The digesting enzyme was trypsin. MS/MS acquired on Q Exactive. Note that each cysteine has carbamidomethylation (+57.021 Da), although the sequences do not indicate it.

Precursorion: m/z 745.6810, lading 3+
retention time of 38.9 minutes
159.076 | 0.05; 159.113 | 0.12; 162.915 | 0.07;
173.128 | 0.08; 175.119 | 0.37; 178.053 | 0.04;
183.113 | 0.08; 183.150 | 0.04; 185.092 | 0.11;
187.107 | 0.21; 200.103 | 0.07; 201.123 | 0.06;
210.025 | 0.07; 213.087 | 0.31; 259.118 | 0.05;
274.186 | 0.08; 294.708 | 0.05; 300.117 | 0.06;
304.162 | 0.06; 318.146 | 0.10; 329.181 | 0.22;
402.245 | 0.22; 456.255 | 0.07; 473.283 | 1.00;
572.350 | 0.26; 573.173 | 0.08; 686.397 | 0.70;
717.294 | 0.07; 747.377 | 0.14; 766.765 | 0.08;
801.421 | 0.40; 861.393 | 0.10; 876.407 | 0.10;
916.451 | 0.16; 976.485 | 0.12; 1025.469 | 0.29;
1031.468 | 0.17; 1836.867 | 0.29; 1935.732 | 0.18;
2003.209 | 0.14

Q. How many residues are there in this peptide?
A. It contains 20 residues.

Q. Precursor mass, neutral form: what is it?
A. 2234.021 Da [(m/z − 1.00728) × 3].

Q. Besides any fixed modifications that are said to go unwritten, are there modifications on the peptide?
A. No, nothing to report.

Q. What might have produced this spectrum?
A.
1. VSPDVDRYNSADDDNVAQVR (0.99)

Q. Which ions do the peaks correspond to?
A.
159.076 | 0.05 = internal SA; 159.113 | 0.12 = a2; 162.915 | 0.07 = n/a;
173.128 | 0.08 = n/a; 175.119 | 0.37 = y1; 178.053 | 0.04 = n/a;
183.113 | 0.08 = n/a; 183.150 | 0.04 = n/a; 185.092 | 0.11 = internal SP;
187.107 | 0.21 = b2; 200.103 | 0.07 = internal AQ; 201.123 | 0.06 = n/a;
210.025 | 0.07 = n/a; 213.087 | 0.31 = internal PD; 259.118 | 0.05 = n/a;
274.186 | 0.08 = y2; 294.708 | 0.05 = n/a; 300.117 | 0.06 = internal SPD;
304.162 | 0.06 = n/a; 318.146 | 0.10 = n/a; 329.181 | 0.22 = n/a;
402.245 | 0.22 = y3; 456.255 | 0.07 = y4-17; 473.283 | 1.00 = y4;
572.350 | 0.26 = y5; 573.173 | 0.08 = n/a; 686.397 | 0.70 = y6;
717.294 | 0.07 = n/a; 747.377 | 0.14 = n/a; 766.765 | 0.08 = n/a;
801.421 | 0.40 = y7; 861.393 | 0.10 = n/a; 876.407 | 0.10 = n/a;
916.451 | 0.16 = y8; 976.485 | 0.12 = n/a; 1025.469 | 0.29 = n/a;
1031.468 | 0.17 = y9; 1836.867 | 0.29 = y16; 1935.732 | 0.18 = n/a;
2003.209 | 0.14 = n/a

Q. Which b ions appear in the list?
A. b2.

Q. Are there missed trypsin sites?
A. The enzyme failed to cut after R7, giving a count of 1.

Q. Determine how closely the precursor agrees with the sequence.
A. The m/z calculates to 745.6806, so the error is +0.5 ppm.